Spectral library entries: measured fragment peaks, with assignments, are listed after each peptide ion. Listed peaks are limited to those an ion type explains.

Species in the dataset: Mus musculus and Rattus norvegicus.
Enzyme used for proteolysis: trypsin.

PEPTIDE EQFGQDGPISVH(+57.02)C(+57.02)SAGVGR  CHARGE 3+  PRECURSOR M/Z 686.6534
101.07 9 Imm-Q
102.06 19 a1
120.08 100 Imm-F
127.09 4 internal GP-CO
129.07 59 internal AG
155.08 9 internal GP
175.12 16 y1
177.10 4 internal FG-CO
186.09 10 internal GQ
205.10 8 internal FG
232.14 14 y2
240.10 76 b2-H2O
241.08 11 b2-NH3
244.09 6 internal QD
258.11 50 b2
268.16 4 internal GPI
270.11 5 internal DGP
301.11 7 internal GQD
333.16 18 internal QFG
355.20 7 internal GPIS
387.17 22 b3-H2O
388.23 15 y4
405.18 6 b3
444.19 11 b4-H2O
448.18 8 internal FGQD
450.71 41 y8(2+)
459.27 8 y5
500.24 9 y9(2+)
543.76 41 y10(2+)
546.30 21 y6
648.83 39 y12(2+)
677.34 87 y13(2+)
706.33 64 y7
726.33 4 y14-NH3(2+)
734.85 57 y14(2+)
789.88 5 y15-H2O(2+)
790.37 20 y15-NH3(2+)
798.88 6 y15(2+)
818.88 12 y16-NH3(2+)
827.39 29 y16(2+)
827.89 34 y16(2+) isotope
892.41 7 y17-NH3(2+)
900.41 73 y8
900.93 20 y17(2+)
999.48 22 y9
1069.50 4 y10-NH3
1086.51 51 y10
1199.58 4 y11
Confidence: probable

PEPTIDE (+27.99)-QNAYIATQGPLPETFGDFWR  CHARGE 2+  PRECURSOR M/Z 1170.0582
120.08 2 Imm-F
136.08 3 Imm-Y
157.06 2 b1
175.12 7 y1
185.13 1 internal IA
253.09 4 b2-H2O
254.08 3 b2-NH3
268.16 1 internal GPL
271.10 32 b2
283.14 1 internal QGP
314.15 7 a3
324.13 5 b3-H2O
328.15 1 internal PET
342.14 100 b3
358.17 2 internal ATQG
361.20 3 y2
449.24 1 internal YIAT
477.21 3 a4
487.19 3 b4-H2O
488.18 3 b4-NH3
505.20 59 b4
508.27 12 y3
600.27 2 b5-H2O
618.29 17 b5
647.27 1 internal PETFGD
680.31 7 y5
689.32 4 b6
772.36 2 b7-H2O
790.37 1 b7
827.39 4 y6
928.43 9 y7
957.45 1 b9-H2O
958.43 1 b9-NH3
975.44 4 b9
1136.52 1 y9-H2O
1154.52 18 y9
1155.53 19 y9 isotope
1364.67 10 y11
1365.66 15 y11 isotope
1404.64 1 y12-NH3
1421.68 18 y12
1422.68 26 y12 isotope
1532.73 2 y13-NH3
1650.79 2 y14
1651.80 3 y14 isotope
Confidence: probable